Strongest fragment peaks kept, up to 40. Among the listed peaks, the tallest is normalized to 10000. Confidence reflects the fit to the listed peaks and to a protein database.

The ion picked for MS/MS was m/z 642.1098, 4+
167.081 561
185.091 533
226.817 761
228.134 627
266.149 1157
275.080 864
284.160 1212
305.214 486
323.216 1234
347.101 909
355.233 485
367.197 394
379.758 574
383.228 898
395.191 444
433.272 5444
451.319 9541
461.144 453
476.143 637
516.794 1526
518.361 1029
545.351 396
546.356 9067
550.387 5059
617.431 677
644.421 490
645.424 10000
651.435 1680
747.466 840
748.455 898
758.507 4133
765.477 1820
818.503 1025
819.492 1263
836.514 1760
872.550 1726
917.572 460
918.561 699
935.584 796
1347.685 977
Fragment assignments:
- 451.32: y1
- 550.39: y2
- 651.44: y3
- 765.48: y4
- 836.51: y5
- 935.58: y6
- 433.27: b1
- 546.36: b2
- 645.42: b3
- 758.51: b4
- 872.55: b5
- 1347.69: b9
- 747.47: y4-H2O
- 748.46: y4-NH3
- 818.50: y5-H2O
- 819.49: y5-NH3
- 917.57: y6-H2O
- 918.56: y6-NH3
- 518.36: a2
- 617.43: a3
- 167.08: int(PS-H2O)
- 185.09: int(PS)
- 228.13: int(LN)
- 266.15: int(PSV-H2O)
- 275.08: int(NC[Carbamidomethyl])
- 284.16: int(PSV)
- 347.10: int(C[Carbamidomethyl]GE)
- 383.23: int(PSVV)
- 461.14: int(NC[Carbamidomethyl]GE)
- 476.14: int(C[Carbamidomethyl]GEE)
- 305.21: tag ion
Likeliest peptide: [TMTpro]-QIVLNC[Carbamidomethyl]GEEPSVVANTVK[TMTpro]
Estimated confidence: 99%
Elemental formula: C99[13C]14H191N25[15N]4O35S | Calculated monoisotopic mass: 2564.4129 Da | Explained intensity: 91% | Backbone bonds with an ion: 12 of 17 | Measured neutral mass: 2564.410 Da | Order taken from the database: C6-E9, P10-V12

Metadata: enzyme=trypsin. Acquired on Orbitrap Fusion Lumos.